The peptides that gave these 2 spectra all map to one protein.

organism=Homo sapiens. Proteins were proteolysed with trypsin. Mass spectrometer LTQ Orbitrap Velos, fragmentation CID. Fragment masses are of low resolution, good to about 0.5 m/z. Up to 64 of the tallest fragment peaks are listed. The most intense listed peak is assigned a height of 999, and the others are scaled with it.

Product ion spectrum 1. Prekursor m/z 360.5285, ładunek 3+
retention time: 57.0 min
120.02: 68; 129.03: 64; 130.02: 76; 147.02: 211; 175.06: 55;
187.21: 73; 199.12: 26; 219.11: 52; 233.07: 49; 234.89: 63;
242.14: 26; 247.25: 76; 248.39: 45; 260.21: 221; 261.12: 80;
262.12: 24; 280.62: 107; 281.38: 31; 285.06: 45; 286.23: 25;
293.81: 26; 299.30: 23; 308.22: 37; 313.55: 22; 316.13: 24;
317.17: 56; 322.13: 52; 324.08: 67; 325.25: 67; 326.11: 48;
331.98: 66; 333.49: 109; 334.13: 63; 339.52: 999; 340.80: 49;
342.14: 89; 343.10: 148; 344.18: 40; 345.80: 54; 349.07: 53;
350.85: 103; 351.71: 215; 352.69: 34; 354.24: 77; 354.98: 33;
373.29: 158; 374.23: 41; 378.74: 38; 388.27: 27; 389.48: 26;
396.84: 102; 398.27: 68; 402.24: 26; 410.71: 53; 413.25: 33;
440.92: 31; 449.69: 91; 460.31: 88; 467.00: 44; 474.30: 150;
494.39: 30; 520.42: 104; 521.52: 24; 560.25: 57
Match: FHQM(ox)FLLK
Probability correct: 99%
Interpreted peaks:
y1	147.02
y2	260.21
y3	373.29
y4	520.42
b2	285.06
b3	413.25
b4	560.25
b4^2	280.62
y3 13C	374.23
y4 13C	521.52

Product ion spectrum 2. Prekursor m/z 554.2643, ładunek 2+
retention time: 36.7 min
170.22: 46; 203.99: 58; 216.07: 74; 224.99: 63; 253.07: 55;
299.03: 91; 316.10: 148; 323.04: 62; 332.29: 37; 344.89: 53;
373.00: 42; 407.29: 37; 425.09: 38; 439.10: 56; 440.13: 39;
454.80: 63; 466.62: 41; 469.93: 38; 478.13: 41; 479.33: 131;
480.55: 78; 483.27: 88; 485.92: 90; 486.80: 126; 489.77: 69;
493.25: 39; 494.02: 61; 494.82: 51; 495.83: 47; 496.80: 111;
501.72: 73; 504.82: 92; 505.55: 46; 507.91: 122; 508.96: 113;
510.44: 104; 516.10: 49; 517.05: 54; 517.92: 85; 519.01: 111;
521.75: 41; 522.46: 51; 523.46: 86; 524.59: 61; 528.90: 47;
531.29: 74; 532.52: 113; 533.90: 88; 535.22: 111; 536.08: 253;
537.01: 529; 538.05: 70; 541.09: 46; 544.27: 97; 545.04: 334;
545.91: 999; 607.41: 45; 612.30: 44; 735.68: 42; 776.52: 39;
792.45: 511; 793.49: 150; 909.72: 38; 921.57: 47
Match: WEGQQFQGK
Probability correct: 99%
Interpreted peaks:
y3	332.29
y4	479.33
y5	607.41
y7	792.45
y8	921.57
b2	316.10
b6	776.52
b4-18	483.27
b5-17	612.30
precursor-18^2	545.04
y7 13C	793.49

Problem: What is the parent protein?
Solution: Nuclear transport factor 2 (NUTF2, P61970).

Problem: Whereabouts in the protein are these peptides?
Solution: WEGQQFQGK (41-49), FHQMFLLK (99-106).

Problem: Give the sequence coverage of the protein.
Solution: Of the 127 residues in the protein, the peptides cover 17, or 13%.